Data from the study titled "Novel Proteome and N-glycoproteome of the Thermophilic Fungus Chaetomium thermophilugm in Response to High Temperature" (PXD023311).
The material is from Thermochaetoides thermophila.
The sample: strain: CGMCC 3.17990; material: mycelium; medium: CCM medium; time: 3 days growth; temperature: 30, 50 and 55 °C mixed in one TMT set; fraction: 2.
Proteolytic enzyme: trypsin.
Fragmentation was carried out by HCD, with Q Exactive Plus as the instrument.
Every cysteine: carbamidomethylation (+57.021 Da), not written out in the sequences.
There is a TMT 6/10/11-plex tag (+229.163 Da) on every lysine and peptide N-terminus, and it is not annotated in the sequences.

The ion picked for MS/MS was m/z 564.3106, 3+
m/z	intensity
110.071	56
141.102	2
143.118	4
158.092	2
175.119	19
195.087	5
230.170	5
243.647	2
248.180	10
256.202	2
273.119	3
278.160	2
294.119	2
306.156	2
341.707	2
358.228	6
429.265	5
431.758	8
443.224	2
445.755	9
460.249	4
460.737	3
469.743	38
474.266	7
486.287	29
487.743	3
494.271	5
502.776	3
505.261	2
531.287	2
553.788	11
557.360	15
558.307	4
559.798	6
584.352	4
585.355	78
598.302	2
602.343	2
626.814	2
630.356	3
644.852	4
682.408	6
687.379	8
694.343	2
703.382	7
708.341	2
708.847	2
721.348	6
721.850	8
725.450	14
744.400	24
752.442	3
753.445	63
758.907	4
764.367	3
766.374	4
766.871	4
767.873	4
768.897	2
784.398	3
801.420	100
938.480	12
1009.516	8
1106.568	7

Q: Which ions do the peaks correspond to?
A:
ion	m/z
imm(H)	110.071
y1-NH3	158.092
y1	175.119
internal HG	195.087
intact tag	230.170
y2-NH3	273.119
internal PAH	306.156
b1	358.228
b2	429.265
y4-NH3	443.224
b7++	445.755
y4	460.249
y10-H2O++	460.737
y10++	469.743
b8++	474.266
b3	486.287
b9++	502.776
y11++	505.261
b10++	531.287
y12++	553.788
a4	557.360
prec-H2O+++	558.307
b11++	559.798
b4	585.355
y6	630.356
b13++	644.852
b5	682.408
y7	687.379
a6	725.450
y8	744.400
b6	753.445
b15++	758.907
y9-NH3	784.398
y9	801.420
y10	938.480
y11	1009.516
y12	1106.568

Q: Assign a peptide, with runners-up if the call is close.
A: QAGVPAHGGGGIGLDR (almost certain, 99%)

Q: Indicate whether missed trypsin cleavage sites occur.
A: Missed cleavages: none.

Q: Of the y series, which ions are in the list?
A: y1, y4, y6, y7, y8, y9, y10, y11 and y12.